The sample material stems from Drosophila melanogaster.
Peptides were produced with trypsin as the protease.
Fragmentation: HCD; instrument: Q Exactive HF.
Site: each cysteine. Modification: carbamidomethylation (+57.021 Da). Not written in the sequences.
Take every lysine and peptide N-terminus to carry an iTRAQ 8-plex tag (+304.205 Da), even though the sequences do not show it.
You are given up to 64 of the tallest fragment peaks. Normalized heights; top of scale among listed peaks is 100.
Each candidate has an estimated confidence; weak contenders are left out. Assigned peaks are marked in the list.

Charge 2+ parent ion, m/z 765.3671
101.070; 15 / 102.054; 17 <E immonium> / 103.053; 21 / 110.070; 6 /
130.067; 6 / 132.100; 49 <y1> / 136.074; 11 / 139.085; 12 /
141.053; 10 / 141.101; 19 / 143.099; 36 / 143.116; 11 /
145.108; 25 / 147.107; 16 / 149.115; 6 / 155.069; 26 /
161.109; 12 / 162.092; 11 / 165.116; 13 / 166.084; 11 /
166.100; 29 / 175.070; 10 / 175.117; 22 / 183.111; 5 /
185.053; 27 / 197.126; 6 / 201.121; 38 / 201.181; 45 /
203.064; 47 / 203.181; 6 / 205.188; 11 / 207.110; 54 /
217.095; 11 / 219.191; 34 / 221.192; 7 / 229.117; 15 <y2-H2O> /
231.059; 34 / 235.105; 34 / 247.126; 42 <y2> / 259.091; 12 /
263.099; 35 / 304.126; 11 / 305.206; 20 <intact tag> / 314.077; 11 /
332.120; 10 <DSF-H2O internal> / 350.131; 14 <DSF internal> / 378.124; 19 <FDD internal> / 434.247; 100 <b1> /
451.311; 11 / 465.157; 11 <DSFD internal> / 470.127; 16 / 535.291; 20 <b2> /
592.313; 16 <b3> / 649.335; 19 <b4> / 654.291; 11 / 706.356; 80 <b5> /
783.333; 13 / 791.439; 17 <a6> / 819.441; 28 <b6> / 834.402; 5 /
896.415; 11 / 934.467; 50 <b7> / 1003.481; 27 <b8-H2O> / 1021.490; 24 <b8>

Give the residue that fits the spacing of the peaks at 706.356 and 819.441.
With a residue mass of 113.084, leucine or isoleucine (L/I) matches the gap of 113.085.

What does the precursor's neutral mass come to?
Evaluating 2 × (m/z − 1.00728) gives 1528.720 Da.

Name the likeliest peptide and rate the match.
ETGGGLDSFDDL
Confidence: confident

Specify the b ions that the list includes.
b1, b2, b3, b4, b5, b6, b7 and b8.

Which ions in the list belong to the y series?
y1 and y2.

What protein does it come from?
Calcyclin-binding protein (Dmel\CG3226, Q9W3Y3), residues 219 to 230.

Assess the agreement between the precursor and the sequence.
Calculated m/z: 765.3673; error: -0.2 ppm.